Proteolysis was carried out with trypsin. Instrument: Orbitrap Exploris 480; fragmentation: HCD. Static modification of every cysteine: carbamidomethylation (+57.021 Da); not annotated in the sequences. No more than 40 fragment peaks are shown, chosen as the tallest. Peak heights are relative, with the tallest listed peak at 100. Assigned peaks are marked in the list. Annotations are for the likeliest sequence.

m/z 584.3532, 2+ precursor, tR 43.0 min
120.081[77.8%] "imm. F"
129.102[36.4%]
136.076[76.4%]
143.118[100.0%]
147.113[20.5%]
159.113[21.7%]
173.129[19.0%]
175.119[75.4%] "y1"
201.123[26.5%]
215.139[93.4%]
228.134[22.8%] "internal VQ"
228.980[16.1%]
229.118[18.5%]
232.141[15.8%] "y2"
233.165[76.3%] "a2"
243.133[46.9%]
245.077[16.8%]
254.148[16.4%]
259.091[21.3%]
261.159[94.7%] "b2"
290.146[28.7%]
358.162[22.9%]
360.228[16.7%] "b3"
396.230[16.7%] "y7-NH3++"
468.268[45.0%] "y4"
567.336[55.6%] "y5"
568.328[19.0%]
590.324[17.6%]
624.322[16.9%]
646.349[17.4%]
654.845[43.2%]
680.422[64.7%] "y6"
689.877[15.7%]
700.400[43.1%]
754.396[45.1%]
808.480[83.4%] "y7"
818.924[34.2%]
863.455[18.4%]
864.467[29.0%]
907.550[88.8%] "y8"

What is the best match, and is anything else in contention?
#1 IFVQLVHVGR, probability 0.99

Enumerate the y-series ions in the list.
y1, y2, y4, y5, y6, y7 and y8.

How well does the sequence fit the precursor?
The calculated m/z comes out at 584.3535, for an error of -0.5 ppm.